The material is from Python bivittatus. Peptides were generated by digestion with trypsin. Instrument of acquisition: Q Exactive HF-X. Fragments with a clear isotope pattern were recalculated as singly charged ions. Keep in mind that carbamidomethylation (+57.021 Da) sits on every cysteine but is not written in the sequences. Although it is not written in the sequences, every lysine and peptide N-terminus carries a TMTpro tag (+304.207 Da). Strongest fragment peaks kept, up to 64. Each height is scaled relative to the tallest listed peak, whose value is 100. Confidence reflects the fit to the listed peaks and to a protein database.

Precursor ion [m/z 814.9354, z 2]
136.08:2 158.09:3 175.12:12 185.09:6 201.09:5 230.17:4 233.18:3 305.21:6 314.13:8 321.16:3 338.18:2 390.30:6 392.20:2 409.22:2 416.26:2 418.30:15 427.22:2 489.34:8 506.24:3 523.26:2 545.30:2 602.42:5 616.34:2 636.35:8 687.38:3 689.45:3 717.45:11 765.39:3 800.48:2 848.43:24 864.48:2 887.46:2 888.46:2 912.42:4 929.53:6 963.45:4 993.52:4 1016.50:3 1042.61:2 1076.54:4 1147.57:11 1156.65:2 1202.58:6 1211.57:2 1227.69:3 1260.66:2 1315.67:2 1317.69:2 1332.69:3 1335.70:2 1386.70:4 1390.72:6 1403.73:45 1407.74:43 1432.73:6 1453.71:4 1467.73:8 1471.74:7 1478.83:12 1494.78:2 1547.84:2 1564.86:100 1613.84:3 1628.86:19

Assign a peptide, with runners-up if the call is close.
1) LALDM[Oxidation]EINAYR 99%

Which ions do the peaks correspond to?
175.12 = y1; 338.18 = y2; 409.22 = y3; 523.26 = y4; 636.35 = y5; 765.39 = y6; 912.42 = y7; 1211.57 = y10; 418.30 = b1; 489.34 = b2; 602.42 = b3; 717.45 = b4; 864.48 = b5; 993.52 = b6; 158.09 = y1-NH3; 321.16 = y2-NH3; 392.20 = y3-NH3; 506.24 = y4-NH3; 848.43 = y7-CH4SO; 963.45 = y8-CH4SO; 1076.54 = y9-CH4SO; 1147.57 = y10-CH4SO; 800.48 = b5-CH4SO; 929.53 = b6-CH4SO; 1042.61 = b7-CH4SO; 1156.65 = b8-CH4SO; 1227.69 = b9-CH4SO; 390.30 = a1; 689.45 = a4; 1628.86 = precursor; 136.08 = Imm-Y; 305.21 = cleaved tag

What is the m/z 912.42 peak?
Assignment for m/z 912.42: y7, i.e. the last 7 residues (MEINAYR), charge 1+.

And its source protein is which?
Lamin-B1 (LMNB1, A0A9F5IP76), residues 370 to 380 (other genes whose proteins hold it: 1).